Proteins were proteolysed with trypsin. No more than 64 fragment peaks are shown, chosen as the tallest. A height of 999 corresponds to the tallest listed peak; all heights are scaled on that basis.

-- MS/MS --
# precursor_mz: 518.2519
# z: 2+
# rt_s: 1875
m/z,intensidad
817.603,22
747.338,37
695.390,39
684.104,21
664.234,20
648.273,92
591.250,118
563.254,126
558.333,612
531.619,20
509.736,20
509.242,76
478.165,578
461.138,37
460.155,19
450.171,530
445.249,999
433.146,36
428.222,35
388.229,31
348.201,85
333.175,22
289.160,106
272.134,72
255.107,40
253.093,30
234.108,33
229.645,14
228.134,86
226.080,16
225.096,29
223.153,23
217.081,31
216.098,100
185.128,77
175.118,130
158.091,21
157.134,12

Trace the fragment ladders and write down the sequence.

The precursor at m/z 518.2519, charge 2+, has a neutral mass of 1034.489 Da.

y-ion series, C-terminus onward, starting at 19.018 (water plus a proton):
y1 175.118: +156.100 = R
y2 289.160: +114.042 = N
y3 388.229: +99.069 = V
y4 445.249: +57.020 = G
y5 558.333: +113.084 = L/I
y6 695.390: +137.057 = H
MH+ - last y ion: 340.11 = a gap, not read here

b ions, from the N-terminus, starting at a proton (1.007):
b? 226.080: +225.073 = a gap, not read here
b? 478.165: +252.085 = perhaps D + H (order unknown)
b? 591.250: +113.085 = L/I
b? 648.273: +57.023 = G
b? 747.338: +99.065 = V
The last b ion falls 270.15 short of MH+ minus water, which corresponds to perhaps N + R (order unknown)

Joining the ladders at b 226.080 and y 695.390: 115.03 = D

Partial sequence: {225.073}DHLGVNR. Leu and Ile weigh the same, so both are written L.

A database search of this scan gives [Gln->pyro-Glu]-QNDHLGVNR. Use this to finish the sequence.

[Gln->pyro-Glu]-QN weighs 225.075, for the gap of 225.073.
Whole peptide: calculated 1034.489 Da, measured 1034.489.

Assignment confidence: 99%
Identified fragments:
y1 175.12
y2 289.16
y3 388.23
y4 445.25
y5 558.33
y6 695.39
y6 2+ 348.20
b2 226.08
b4 478.17
b5 591.25
b6 648.27
b7 747.34
y1-NH3 158.09
y2-NH3 272.13
y4-NH3 428.22
b4-H2O 460.16
b4-NH3 461.14
a4 450.17
a5 563.25
parent-H2O 2+ 509.24
parent-NH3 2+ 509.74
int(DH-CO) 225.10
int(DH) 253.09